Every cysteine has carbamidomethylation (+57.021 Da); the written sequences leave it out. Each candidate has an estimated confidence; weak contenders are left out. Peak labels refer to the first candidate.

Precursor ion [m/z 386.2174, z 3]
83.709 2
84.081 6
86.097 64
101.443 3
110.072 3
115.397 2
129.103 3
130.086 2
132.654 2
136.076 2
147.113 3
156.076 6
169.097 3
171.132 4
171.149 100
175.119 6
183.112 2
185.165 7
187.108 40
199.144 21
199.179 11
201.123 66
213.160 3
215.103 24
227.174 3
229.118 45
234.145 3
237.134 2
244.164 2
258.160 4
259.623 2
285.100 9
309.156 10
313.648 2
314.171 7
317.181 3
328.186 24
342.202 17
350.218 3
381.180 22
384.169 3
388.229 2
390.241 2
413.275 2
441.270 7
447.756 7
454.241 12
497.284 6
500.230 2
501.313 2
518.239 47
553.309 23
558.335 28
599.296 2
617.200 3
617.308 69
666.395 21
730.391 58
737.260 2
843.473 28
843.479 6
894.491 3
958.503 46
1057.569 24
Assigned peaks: 147.113 y1+, 234.145 y2+, 381.180 y3+, 518.239 y4+, 259.623 y4++, 617.308 y5+, 309.156 y5++, 730.391 y6+, 843.473 y7+, 958.503 y8+, 1057.569 y9+, 199.144 b2+, 314.171 b3+, 129.103 y1-H2O+, 130.086 y1-NH3+, 317.181 y3-CH4SO+, 454.241 y4-CH4SO+, 500.230 y4-H2O+, 553.309 y5-CH4SO+, 599.296 y5-H2O+, 666.395 y6-CH4SO+, 171.149 a2+, 185.165 int. IV-CO, 187.108 int. VD-CO, 199.179 int. LI-CO, 201.123 int. DL-CO, 213.160 int. IV, 215.103 int. VD, 227.174 int. LI, 229.118 int. DL, 237.134 int. VH, 285.100 int. HM[Oxidation], 328.186 int. VDL, 342.202 int. DLI, 350.218 int. IVH, 384.169 int. VHM[Oxidation], 441.270 int. VDLI, 84.081 Imm-K-NH3, 86.097 Imm-L/I, 110.072 Imm-H
Best candidate: VVDLIVHM[Oxidation]SK
P(correct): 0.99
Modified residues: oxidation on M8; Elemental formula: C51H89N13O15S; Mass error: -1.6 ppm; Matched intensity: 89%; Bond coverage: 9 of 9; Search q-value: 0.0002; Order taken from the database: none

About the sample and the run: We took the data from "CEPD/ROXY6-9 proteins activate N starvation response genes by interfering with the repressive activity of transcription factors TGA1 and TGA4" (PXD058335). The sample was sourced from Arabidopsis thaliana. Sample details: strain: Col-0; material: root; treatment: biotin 150 µM, 1 h; extract: streptavidin pull-down of biotinylated proteins. Digestion: trypsin. Mass spectrometer: Q Exactive HF. Processing: isotope clusters collapsed and converted to charge 1; other peaks left as measured.